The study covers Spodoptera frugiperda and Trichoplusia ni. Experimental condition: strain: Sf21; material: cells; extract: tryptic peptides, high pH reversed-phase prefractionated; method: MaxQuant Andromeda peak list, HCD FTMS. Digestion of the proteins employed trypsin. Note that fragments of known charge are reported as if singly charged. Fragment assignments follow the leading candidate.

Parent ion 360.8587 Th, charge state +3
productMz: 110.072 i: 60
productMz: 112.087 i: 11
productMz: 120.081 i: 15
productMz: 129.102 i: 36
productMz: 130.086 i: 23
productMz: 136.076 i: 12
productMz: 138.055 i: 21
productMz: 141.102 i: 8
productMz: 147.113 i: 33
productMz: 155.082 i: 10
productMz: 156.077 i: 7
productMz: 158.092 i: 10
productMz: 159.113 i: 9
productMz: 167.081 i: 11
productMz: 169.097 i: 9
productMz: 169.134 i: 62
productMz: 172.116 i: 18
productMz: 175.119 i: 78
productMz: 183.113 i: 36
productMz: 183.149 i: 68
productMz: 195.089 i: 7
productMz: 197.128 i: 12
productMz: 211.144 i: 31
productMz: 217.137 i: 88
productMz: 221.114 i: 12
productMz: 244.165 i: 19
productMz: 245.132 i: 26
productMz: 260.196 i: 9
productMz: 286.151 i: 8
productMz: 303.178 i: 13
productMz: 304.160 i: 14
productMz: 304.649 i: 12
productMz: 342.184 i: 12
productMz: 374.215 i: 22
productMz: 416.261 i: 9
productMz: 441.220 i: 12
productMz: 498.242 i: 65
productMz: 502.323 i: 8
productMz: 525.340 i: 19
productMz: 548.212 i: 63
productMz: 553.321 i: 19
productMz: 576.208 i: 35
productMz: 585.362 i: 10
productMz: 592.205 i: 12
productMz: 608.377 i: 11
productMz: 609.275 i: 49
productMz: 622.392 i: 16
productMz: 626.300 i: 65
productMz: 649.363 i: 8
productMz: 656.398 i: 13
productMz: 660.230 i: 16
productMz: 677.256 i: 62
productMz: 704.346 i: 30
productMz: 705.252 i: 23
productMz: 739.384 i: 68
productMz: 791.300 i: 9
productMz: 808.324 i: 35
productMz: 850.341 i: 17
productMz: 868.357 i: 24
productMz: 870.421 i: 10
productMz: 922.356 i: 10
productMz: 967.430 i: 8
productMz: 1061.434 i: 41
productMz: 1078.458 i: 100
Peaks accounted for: y1 = 175.12, y2 = 304.16, y3 = 441.22, y3^2 = 221.11, y4 = 498.24, y5 = 626.30, y6 = 739.38, y7 = 870.42, b2 = 211.14, b3 = 342.18, y1-NH3 = 158.09, y2-H2O = 286.15, y5-NH3 = 609.28, y5-H2O^2 = 304.65, a2 = 183.15, imm(H) = 110.07, imm(R-NH3) = 112.09
Best match: PLMLQGHER
Conf.: 99%
Mods: none
Precursor error: -0.3 ppm
Explained intensity: 35%
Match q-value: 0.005
Stretches of unproven order: P1-L2